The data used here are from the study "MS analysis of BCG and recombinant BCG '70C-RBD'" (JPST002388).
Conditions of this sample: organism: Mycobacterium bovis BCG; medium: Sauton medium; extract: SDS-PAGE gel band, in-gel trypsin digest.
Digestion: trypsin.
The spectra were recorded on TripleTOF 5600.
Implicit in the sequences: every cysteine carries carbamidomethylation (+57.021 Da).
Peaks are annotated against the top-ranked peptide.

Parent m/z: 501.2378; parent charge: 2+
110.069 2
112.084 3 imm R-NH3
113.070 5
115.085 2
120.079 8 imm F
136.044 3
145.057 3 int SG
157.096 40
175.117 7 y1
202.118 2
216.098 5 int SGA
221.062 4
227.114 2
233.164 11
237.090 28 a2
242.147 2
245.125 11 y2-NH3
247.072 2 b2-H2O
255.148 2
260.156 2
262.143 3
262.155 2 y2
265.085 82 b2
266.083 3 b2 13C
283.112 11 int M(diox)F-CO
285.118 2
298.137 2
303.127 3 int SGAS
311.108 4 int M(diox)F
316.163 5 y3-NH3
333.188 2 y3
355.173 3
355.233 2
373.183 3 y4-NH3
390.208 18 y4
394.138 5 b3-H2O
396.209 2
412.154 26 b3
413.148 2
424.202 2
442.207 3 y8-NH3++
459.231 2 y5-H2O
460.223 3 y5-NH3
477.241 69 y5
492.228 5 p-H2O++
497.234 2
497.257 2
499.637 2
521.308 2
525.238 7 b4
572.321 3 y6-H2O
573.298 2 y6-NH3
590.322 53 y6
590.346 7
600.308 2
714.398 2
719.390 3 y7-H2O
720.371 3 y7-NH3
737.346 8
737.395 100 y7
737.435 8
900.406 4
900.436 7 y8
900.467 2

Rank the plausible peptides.
TM(diox)FISGASR, good